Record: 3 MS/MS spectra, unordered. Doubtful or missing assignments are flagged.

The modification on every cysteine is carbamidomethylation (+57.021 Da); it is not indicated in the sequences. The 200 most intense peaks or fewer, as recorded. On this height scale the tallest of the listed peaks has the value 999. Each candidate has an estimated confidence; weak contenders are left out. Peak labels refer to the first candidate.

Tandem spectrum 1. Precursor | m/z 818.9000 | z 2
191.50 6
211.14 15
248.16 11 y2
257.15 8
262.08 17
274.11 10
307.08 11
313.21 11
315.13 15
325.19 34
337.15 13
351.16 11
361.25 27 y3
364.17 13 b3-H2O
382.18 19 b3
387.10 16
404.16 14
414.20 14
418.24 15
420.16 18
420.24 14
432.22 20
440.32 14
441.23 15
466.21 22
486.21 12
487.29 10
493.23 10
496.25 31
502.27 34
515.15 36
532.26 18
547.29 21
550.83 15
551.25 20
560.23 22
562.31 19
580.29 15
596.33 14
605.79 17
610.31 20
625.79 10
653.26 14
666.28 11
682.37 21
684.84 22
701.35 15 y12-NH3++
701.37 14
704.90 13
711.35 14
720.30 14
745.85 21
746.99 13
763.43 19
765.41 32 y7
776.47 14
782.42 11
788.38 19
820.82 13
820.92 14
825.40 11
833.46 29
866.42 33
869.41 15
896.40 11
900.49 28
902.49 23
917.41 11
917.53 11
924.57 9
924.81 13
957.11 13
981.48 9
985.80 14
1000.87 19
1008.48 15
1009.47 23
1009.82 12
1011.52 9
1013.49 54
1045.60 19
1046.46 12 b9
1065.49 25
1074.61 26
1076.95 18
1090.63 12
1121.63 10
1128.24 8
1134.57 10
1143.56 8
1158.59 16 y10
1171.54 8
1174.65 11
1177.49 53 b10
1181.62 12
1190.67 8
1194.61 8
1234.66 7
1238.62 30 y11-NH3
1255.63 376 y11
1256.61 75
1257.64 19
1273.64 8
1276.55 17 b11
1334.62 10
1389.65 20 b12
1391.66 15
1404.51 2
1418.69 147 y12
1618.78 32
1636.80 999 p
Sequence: AFYPEEISSMVLTK plus a sodium ion in place of a proton (+21.982 Da), site not determined
How sure: fairly high, 90%

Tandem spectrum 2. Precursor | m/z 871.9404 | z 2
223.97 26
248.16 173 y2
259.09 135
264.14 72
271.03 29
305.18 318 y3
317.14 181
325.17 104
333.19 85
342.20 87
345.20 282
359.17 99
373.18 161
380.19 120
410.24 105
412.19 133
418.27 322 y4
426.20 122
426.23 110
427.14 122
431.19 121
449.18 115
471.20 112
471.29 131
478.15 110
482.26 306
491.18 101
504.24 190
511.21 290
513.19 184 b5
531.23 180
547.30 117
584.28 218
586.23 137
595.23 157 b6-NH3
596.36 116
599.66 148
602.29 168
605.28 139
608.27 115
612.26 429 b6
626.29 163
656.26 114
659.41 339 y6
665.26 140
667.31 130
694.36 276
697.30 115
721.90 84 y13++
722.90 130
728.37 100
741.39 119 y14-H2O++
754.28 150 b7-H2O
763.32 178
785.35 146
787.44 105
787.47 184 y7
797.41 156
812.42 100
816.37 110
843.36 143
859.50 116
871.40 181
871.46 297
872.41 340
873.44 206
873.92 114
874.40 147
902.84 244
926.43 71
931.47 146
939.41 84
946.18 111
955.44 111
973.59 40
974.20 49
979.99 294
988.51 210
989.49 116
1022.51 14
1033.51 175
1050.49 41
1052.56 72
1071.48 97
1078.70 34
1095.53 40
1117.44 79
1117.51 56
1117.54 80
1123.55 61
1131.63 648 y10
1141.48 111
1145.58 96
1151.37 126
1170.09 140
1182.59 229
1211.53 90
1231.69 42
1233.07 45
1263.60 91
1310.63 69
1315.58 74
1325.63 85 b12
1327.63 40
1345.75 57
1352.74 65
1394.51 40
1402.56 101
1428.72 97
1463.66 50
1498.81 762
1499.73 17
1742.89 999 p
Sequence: DQGPN(deam)VCALQQILGTK
How sure: low, 60%
Close rivals: DQ(deam)GPNVCALQQILGTK (very low, 35%)
Positional isomers that this scan does not fully resolve.
Protein: Periostin (POSTN, Q15063)

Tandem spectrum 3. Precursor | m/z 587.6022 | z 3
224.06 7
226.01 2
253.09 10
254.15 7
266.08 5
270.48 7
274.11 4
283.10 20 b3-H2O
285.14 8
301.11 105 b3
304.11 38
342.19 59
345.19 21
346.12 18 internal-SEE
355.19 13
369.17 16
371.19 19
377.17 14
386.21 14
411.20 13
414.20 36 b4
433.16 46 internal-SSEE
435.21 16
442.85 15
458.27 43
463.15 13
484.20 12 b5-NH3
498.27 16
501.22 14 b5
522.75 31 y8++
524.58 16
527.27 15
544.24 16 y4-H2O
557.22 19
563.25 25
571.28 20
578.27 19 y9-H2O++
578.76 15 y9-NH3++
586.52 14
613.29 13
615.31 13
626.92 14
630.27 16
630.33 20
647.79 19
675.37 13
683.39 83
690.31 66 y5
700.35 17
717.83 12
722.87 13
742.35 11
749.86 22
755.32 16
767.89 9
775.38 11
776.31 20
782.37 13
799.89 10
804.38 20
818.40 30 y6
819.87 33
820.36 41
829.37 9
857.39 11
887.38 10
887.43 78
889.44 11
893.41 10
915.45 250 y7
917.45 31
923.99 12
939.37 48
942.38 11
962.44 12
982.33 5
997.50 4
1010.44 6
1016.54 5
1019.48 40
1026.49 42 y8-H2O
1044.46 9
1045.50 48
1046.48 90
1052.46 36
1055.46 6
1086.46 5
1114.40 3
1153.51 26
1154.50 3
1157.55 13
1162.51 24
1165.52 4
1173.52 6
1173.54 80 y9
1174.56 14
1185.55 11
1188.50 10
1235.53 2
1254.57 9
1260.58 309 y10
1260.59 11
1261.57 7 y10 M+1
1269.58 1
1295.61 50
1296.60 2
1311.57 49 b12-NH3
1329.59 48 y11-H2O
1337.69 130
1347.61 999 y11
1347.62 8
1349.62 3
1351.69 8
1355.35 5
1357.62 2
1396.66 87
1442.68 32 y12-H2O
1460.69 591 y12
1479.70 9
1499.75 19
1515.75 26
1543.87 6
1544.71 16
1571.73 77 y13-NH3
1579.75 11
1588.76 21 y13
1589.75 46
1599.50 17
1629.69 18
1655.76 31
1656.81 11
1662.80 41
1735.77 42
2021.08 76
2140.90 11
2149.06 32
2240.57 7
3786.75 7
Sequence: N(deam)GQISSEEPKQEEER
How sure: fairly high, 90%
Close rivals: NGQ(deam)ISSEEPKQEEER (very low, 5%)
Positional isomers that this scan does not fully resolve.
PTMs: deamidation on N1
Calculated monoisotopic mass: 1759.7861 Da
Bonds covered: 9 of 14
Protein: Caldesmon (CALD1, Q05682)

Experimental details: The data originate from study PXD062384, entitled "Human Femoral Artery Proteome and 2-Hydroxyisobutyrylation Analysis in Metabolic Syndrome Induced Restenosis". Biological source: Homo sapiens. The protein sample was treated with trypsin for digestion. The spectra were recorded on timsTOF Pro. Fragments with a clear isotope pattern were recalculated as singly charged ions.